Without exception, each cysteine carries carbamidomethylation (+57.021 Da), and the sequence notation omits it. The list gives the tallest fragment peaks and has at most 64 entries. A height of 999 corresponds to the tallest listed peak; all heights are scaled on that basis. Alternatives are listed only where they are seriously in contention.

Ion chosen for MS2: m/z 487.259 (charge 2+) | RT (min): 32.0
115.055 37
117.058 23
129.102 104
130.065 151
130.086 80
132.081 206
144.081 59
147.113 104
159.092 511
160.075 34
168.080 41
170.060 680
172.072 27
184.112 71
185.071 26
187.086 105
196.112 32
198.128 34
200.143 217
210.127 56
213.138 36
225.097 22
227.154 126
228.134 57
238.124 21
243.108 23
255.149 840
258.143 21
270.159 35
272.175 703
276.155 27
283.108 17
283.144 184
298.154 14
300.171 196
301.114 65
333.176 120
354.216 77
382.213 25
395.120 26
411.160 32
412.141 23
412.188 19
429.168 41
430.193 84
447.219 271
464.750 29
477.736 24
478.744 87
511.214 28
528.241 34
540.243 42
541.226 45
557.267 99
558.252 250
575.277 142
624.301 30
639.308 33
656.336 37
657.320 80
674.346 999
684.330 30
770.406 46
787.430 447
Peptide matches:
1) WLVQNGEK - 99%
Molecular formula: C44H68N12O13 | Bonds covered: 7 of 7 | From protein: Tetratricopeptide repeat protein 23-like (TTC23L, Q6PF05) | Protein's organism: Homo sapiens | Order taken from the database: none
Identified fragments:
129.102	y1-18
130.086	y1-17
147.113	y1
159.092	imm W
172.072	int. NG
228.134	int. VQ
243.108	int. QN
258.143	y2-18
272.175	a2
276.155	y2
300.171	b2
301.114	int. NGE
333.176	y3
430.193	y4-17
447.219	y4
478.744	parent-17^2
557.267	y5-18
558.252	y5-17
575.277	y5
656.336	y6-18
657.320	y6-17
674.346	y6
770.406	y7-17
787.430	y7

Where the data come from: Material from Homo sapiens was analysed. enzyme=trypsin. The spectra were recorded with HCD fragmentation.